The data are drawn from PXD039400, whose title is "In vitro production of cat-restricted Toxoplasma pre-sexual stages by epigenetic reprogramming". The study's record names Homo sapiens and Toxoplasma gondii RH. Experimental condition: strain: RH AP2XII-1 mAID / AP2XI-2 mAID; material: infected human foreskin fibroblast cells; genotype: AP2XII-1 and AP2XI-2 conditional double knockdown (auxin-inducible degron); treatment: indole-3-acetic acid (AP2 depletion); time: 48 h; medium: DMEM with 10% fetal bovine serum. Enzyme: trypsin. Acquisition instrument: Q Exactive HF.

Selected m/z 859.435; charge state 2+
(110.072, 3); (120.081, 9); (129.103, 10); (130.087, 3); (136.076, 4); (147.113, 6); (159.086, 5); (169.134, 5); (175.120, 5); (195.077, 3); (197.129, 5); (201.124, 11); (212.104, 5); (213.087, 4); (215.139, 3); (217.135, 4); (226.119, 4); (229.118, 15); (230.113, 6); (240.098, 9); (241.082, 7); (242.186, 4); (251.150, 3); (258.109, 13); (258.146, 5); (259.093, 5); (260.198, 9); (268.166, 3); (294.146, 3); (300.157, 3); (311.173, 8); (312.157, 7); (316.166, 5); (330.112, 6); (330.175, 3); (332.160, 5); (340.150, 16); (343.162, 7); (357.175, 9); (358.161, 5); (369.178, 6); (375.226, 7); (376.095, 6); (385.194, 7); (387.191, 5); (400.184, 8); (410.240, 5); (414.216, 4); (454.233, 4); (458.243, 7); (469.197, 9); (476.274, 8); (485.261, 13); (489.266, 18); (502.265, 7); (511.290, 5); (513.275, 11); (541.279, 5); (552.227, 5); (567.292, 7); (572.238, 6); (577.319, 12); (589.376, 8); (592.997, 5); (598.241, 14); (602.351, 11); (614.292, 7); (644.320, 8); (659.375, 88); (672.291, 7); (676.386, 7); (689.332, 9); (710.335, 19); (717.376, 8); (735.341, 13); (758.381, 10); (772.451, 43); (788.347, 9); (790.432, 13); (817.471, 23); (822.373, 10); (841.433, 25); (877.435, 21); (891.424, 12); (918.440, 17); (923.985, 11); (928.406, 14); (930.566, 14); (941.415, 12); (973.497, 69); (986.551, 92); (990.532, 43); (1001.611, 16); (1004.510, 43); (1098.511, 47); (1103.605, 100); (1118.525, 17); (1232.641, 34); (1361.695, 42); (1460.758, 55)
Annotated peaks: y1-H2O = 129.103, y1-NH3 = 130.087, y1 = 147.113, EV-CO internal = 201.124, EV internal = 229.118, a2 = 230.113, b2-H2O = 240.098, b2-NH3 = 241.082, y2-H2O = 242.186, b2 = 258.109, EE internal = 259.093, y2 = 260.198, LW(diox) internal = 332.160, b3-NH3 = 340.150, LND internal = 343.162, b3 = 357.175, EVE internal = 358.161, y3 = 375.226, GLND internal = 400.184, b4-NH3 = 469.197, y4 = 489.266, LW(diox)IG internal = 502.265, b5-NH3 = 598.241, y5 = 602.351, y6 = 659.375, b6-H2O = 710.335, y7 = 772.451, b7-H2O = 928.406, y8-NH3 = 973.497, y8 = 990.532, b9-H2O = 1098.511, y9 = 1103.605, y10 = 1232.641, y11 = 1361.695, y12 = 1460.758
Candidate sequences:
1. QEVEELW(diox)IGLNDLK	90%
Modifications: dioxidation on W7 | Chemical formula: C76H120N18O27 | Explained intensity: 55% | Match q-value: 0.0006 | Organism: Homo sapiens | Neutral mass: 1716.855 Da